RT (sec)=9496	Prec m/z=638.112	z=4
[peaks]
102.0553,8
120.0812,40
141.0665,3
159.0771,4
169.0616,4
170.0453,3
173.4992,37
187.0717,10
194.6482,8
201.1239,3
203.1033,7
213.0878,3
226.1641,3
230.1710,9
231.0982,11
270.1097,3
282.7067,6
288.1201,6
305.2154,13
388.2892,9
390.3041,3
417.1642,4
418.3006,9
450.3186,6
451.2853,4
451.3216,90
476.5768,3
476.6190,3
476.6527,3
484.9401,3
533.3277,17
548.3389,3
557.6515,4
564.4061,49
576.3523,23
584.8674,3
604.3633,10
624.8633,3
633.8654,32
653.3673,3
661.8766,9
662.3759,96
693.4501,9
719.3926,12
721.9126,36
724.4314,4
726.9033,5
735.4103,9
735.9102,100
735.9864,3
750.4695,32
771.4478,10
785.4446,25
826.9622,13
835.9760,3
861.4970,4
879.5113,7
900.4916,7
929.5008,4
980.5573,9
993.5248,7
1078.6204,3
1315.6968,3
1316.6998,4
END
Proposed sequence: [+304.2071]-IDADK[+304.2071]DGFVTEGELK[+304.2071] [99%]
Mods: a TMTpro tag on the N-terminus, a TMTpro tag on K5 and a TMTpro tag on K15 | Theoretical neutral mass: 2548.4206 Da | Explained intensity: 79% | Bonds covered: 14 of 14 | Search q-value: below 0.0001 | From protein: Calumenin (Calu, Q6XLQ8) | Stretches of unproven order: none
Fragment matches:
b8(2+) 735.9102
b7(2+) 662.3759
y1 451.3216
y2 564.4061
F immonium 120.0812
y4 750.4695
b6(2+) 633.8654
b9(2+) 785.4446
b5(2+) 576.3523
b2 533.3277
b10-H2O(2+) 826.9622
intact tag 305.2154
b4 719.3926
int. TE 231.0982
int. DA 187.0717
b3 604.3633
b1 418.3006
y6 980.5573
y3 693.4501
E immonium 102.0553
y5 879.5113
b11(2+) 900.4916
b13(2+) 993.5248
int. TE-CO 203.1033
int. TEG 288.1201
y2(2+) 282.7067
b8-H2O(2+) 726.9033
int. DA-CO 159.0771
int. TEGE 417.1642
y5-H2O 861.4970
int. VT 201.1239
b7-H2O(2+) 653.3673
a1 390.3041
int. TE-H2O 213.0878
int. TEG-H2O 270.1097
y1(2+) 226.1641
b10(2+) 835.9760
int. DK[+304.2071] 548.3389
b6-H2O(2+) 624.8633

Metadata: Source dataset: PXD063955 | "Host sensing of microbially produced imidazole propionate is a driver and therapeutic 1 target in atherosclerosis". The sample was obtained from Mus musculus. The digestion used trypsin. Fragmentation: HCD; instrument: Orbitrap Fusion.